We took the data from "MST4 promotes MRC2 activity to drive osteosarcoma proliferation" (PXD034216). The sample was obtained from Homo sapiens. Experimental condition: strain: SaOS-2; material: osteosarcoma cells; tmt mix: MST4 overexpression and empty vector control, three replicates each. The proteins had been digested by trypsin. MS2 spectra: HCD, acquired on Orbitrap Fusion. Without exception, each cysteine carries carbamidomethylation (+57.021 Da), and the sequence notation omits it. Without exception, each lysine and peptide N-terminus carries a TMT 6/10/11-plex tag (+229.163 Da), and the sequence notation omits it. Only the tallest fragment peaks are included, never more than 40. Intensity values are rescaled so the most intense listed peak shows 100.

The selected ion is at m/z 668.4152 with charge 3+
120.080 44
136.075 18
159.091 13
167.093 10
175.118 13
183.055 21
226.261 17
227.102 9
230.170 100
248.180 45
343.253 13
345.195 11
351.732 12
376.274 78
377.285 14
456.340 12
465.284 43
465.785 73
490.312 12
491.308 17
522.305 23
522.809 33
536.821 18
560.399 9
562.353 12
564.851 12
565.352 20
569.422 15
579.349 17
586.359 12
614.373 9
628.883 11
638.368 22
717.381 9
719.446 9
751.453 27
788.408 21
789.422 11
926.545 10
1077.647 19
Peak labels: 376.274 -> y1 +K, 719.446 -> y4 +ELT, 351.732 -> b2^2 +KD, 536.821 -> b5^2 +LQE, 586.359 -> b6^2 +V, 230.170 -> cleaved tag
Candidate peptides:
- KDLQEVIELTK (leaning)
Measured neutral mass: 2002.224 Da